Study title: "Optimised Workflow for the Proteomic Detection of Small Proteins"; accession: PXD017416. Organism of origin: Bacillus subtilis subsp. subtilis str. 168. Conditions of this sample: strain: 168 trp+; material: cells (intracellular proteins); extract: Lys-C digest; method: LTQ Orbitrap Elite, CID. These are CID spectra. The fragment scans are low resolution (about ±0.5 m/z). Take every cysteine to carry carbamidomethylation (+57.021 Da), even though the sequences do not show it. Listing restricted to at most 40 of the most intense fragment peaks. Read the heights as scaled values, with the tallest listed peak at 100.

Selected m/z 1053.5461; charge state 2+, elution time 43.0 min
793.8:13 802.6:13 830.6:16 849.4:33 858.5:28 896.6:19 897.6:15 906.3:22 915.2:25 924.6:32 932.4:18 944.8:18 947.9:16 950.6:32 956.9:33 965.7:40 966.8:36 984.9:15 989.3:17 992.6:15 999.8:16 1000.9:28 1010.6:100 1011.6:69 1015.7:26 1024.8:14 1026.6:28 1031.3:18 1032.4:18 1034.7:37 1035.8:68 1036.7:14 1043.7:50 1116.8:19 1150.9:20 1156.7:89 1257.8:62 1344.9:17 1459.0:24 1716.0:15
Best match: AVIERFNNVLTSNGAEITGT
How sure: very strong, 99%
Mods: none
Chemical formula: C90H148N26O32
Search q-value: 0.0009
From protein: Small ribosomal subunit protein bS6 (rpsF, P21468)
Residues: 21-40
Termini: one end was not made by the enzyme
Residues whose order the peaks leave open: A1-N7, G14-E16, G19-T20
Peak assignments:
793.8 13 unknown
802.6 13 a7
830.6 16 b7
849.4 33 y9
858.5 28 b16^2
896.6 19 unknown
897.6 15 unknown
906.3 22 unknown
915.2 25 b17^2
924.6 32 unknown
932.4 18 unknown
944.8 18 b8
947.9 16 unknown
950.6 32 y10
956.9 33 unknown
965.7 40 b18^2
966.8 36 unknown
984.9 15 unknown
989.3 17 unknown
992.6 15 unknown
999.8 16 unknown
1000.9 28 unknown
1010.6 100 unknown
1011.6 69 unknown
1015.7 26 a9
1024.8 14 unknown
1026.6 28 b9-17
1031.3 18 unknown
1032.4 18 unknown
1034.7 37 unknown
1035.8 68 unknown
1036.7 14 unknown
1043.7 50 b9
1116.8 19 unknown
1150.9 20 unknown
1156.7 89 b10
1257.8 62 b11
1344.9 17 b12
1459.0 24 b13
1716.0 15 b16